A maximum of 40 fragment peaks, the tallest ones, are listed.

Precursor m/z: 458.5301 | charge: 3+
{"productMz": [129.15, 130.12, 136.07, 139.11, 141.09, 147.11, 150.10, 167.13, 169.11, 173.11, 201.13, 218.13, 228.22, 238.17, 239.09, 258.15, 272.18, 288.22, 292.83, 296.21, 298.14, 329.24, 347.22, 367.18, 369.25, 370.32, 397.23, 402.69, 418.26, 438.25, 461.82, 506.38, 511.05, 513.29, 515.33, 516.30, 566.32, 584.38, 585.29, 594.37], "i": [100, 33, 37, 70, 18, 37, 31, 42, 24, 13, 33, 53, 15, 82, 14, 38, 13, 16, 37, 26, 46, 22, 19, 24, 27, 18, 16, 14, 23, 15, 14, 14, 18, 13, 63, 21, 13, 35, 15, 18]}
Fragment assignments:
y1 +K 147.11
y2 +A 218.13
y3 +E 347.22
y4 +A 418.26
y5 +P 515.33
y5++ 258.15
y1-H2O 129.15
y3-H2O 329.24
y6-H3PO4++ 292.83
b2-H3PO4 167.13
b3-H3PO4 238.17
b4-H3PO4 367.18
b6-H3PO4 594.37
y5 M+1 516.30
Putative IDs:
- S(+79.97)PAEVKS(+79.97)PAEAK (confidence 99%)
Chemical formula: C52H90N14O25P2 | Calculated mass: 1372.5677 Da | Error: +0.6 ppm | Bonds covered: 5 of 11 | Protein: Neurofilament heavy polypeptide (Nefh, P19246) | Protein positions: 697-708 | Organism: Mus musculus | Precursor neutral mass: 1372.568 Da

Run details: Species of origin: Mus musculus. Data were collected on Orbitrap Fusion Lumos. The fragment scans are low resolution (about ±0.5 m/z).